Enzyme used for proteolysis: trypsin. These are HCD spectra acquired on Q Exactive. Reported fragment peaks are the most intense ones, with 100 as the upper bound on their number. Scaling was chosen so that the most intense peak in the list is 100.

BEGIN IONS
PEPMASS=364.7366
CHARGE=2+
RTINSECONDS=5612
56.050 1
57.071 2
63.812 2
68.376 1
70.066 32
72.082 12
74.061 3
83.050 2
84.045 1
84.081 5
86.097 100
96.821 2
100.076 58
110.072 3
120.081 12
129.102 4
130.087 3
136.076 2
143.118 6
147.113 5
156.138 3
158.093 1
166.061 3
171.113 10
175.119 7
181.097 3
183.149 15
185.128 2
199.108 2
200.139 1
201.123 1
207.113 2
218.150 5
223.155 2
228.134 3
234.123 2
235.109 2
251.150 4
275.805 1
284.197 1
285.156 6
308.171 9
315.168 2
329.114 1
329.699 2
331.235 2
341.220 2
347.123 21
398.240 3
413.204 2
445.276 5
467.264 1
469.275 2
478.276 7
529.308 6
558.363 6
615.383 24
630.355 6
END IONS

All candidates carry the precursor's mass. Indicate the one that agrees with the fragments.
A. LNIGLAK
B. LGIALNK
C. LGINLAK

Selected: C, LGINLAK.

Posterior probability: 0.99
Explained peaks:
84.081	imm. K-NH3
86.097	imm. L/I
129.102	y1-H2O
130.087	y1-NH3
143.118	a2
147.113	y1
171.113	b2
200.139	y2-H2O
201.123	y2-NH3
218.150	y2
284.197	b3
285.156	internal-GIN
331.235	y3
341.220	internal-INL
398.240	b4
445.276	y4
558.363	y5
615.383	y6